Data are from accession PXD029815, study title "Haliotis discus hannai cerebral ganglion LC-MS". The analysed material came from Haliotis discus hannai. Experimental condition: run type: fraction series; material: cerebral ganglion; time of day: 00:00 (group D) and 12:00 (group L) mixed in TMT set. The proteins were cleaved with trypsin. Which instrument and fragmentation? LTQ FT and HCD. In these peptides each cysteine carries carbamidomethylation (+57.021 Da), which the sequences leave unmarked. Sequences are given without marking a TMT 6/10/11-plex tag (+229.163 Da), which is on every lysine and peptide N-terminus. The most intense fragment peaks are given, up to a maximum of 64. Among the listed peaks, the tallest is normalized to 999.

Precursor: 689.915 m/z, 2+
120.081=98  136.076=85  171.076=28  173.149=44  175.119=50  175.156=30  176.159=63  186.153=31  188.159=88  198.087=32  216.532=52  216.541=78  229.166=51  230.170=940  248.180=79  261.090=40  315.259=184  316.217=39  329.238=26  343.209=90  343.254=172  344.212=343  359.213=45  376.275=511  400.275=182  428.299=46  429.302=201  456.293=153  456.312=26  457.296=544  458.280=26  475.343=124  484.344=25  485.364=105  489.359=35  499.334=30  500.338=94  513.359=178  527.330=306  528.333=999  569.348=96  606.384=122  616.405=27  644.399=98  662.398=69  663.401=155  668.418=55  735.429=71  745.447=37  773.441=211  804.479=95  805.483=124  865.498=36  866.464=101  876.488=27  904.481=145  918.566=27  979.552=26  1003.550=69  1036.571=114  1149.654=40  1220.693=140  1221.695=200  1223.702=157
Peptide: LGLMEMVK, 0.99
Chemical formula: C56[13C]8H113N11[15N]2O15S2; Matched intensity: 41%; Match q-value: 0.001; Source protein: Glycerol-3-phosphate dehydrogenase [NAD(+)] (Gpdc2, A0A4Y1XUI4); Protein positions: 234-241; Measured neutral mass: 1377.815 Da; Residues the ladder does not order: none
Fragment annotation:
230.170: intact tag
315.259: a1
343.254: b1
359.213: y4-H2O++
376.275: y1
400.275: b2
475.343: y2
485.364: a3
513.359: b3
606.384: y3
616.405: a4
644.399: b4
735.429: y4
745.447: a5
773.441: b5
866.464: y5
876.488: a6
904.481: b6
979.552: y6
1003.550: b7
1036.571: y7